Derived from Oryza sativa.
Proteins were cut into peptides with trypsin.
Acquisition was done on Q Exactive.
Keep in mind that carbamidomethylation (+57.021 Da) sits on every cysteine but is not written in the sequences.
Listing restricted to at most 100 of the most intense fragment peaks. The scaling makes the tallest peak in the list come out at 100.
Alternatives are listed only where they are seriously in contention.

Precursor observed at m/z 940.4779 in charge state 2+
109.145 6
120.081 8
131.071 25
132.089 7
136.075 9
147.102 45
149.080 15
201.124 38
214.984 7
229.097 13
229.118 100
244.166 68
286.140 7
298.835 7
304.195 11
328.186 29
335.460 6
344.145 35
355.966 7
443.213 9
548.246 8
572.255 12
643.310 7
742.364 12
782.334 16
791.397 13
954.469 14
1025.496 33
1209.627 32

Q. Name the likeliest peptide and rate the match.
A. DLVEDVAIAYGYNNVPK
Est. probability: 99%

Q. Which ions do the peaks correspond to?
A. 136.075 [immonium Y] | 201.124 [a2] | 229.118 [b2] | 244.166 [y2] | 286.140 [internal DVA] | 328.186 [b3] | 344.145 [internal VED] | 443.213 [internal VEDV] | 572.255 [b5] | 742.364 [b7] | 791.397 [y7] | 954.469 [y8] | 1025.496 [y9] | 1209.627 [y11]